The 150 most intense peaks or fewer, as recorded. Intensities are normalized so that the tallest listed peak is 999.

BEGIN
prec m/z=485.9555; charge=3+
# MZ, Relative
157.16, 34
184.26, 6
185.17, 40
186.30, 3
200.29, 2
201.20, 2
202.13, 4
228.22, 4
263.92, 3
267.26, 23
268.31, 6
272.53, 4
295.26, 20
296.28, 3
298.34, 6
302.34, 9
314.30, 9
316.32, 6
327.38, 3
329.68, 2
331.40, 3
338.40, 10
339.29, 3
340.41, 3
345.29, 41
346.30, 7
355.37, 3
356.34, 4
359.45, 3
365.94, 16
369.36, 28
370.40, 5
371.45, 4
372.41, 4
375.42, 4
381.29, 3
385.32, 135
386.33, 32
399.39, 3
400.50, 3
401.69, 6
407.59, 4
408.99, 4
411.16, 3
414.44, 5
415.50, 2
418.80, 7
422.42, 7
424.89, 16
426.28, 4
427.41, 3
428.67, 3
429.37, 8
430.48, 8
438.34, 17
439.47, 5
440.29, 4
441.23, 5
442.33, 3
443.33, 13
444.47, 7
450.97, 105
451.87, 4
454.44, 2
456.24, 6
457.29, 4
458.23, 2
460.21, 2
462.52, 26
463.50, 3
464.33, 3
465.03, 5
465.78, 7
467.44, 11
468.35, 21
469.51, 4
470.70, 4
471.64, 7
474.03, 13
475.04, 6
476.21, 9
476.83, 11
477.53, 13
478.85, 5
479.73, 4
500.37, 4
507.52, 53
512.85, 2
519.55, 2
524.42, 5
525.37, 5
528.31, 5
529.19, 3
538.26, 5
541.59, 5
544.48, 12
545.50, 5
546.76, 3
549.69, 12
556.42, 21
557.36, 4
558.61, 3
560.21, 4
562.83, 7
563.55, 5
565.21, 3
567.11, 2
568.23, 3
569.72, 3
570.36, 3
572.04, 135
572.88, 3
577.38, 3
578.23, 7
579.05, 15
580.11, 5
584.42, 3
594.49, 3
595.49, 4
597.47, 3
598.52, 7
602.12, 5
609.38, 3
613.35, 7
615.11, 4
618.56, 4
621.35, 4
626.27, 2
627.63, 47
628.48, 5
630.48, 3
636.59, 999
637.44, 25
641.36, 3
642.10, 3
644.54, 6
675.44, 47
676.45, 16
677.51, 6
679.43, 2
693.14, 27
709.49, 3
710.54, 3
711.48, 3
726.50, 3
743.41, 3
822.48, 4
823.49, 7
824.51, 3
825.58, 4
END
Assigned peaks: 636.59 -> y(11)++, 572.04 -> y(10)++, 450.97 -> y(8)++, 507.52 -> y(9)++, 185.17 -> b(2), 693.14 -> y(12)++, 462.52 -> y(12)+++, 556.42 -> b(5), 557.36 -> b(5) M+1
Possible peptides:
- ALEELGLVSQIKR	99%
Mods: none | Bond coverage: 5 of 12 | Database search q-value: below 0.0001 | Precursor neutral mass: 1454.845 Da | Residues the ladder does not order: G6-R13

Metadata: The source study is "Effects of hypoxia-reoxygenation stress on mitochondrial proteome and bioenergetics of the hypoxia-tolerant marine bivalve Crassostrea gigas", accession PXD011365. The sample originates from Magallana gigas. Sample details: material: gill mitochondria; extract: phosphoprotein-enriched mitochondrial proteins. The sample was digested using trypsin. Fragments were measured at unit resolution, so match them within 0.5 m/z.